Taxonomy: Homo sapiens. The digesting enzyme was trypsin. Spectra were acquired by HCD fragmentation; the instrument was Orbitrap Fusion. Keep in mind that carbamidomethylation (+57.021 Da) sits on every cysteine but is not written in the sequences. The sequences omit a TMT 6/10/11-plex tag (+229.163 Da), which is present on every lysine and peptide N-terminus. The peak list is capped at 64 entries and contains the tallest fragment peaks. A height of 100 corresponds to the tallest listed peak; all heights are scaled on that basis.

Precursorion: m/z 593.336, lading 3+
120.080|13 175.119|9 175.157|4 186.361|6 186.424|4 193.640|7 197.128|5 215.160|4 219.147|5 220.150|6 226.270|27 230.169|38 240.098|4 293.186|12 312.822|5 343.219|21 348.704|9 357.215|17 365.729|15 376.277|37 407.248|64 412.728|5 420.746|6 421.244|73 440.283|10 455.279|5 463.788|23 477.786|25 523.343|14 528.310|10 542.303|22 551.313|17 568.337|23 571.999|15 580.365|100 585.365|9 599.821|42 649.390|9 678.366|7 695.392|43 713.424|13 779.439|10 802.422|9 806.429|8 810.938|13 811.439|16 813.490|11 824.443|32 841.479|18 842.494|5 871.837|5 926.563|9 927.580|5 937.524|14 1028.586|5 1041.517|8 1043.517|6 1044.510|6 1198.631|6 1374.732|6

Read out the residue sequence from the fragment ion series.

Precursor m/z 593.336 at 3+ works out to 1776.986 Da neutral mass.

The y ions, taken from the C-terminus, build up from water plus a proton (19.018):
y1 376.277: +357.259 = K(+229.16)
y2 523.343: +147.066 = F
y3 580.365: +57.022 = G
y4 695.392: +115.027 = perhaps D
y5 824.443: +129.051 = E
y6 937.524: +113.081 = L/I
From: last y ion; to: whole peptide (MH+); difference: 840.47 = an open gap

b fragments, read from the N-terminus, starting with one proton (1.007):
b(n) 585.365: +584.358 = an open gap
b(n) 713.424: +128.059 = Q
b(n) 841.479: +128.055 = Q
b(n) 1198.631: +357.152 = an open gap
From the last b ion to the whole peptide (MH+, less water): 561.35 = an open gap

Result: [584.358]QQLE[115.027]GFK, incomplete where a mass is shown. L is written for L/I.

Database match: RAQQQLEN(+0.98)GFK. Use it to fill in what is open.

(+229.16)-RAQ weighs 584.360, for the gap of 584.358.
N(+0.98) weighs 115.027, for the gap of 115.027.
The peptide's calculated mass is 1776.989 Da.

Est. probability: 99%
Matched peaks:
mz,ion
376.277,y(1)
523.343,y(2)
580.365,y(3)
695.392,y(4)
824.443,y(5)
937.524,y(6)
193.640,b(1)(2+)
585.365,b(3)
293.186,b(3)(2+)
713.424,b(4)
357.215,b(4)(2+)
841.479,b(5)
421.244,b(5)(2+)
477.786,b(6)(2+)
542.303,b(7)(2+)
1198.631,b(8)
599.821,b(8)(2+)
678.366,y(4)-NH3
806.429,y(5)-H2O
1374.732,y(10)-H2O
440.283,b(2)-NH3
220.150,b(2)-H2O(2+)
568.337,b(3)-NH3
348.704,b(4)-NH3(2+)
813.490,a(5)
120.080,imm F
230.169,whole tag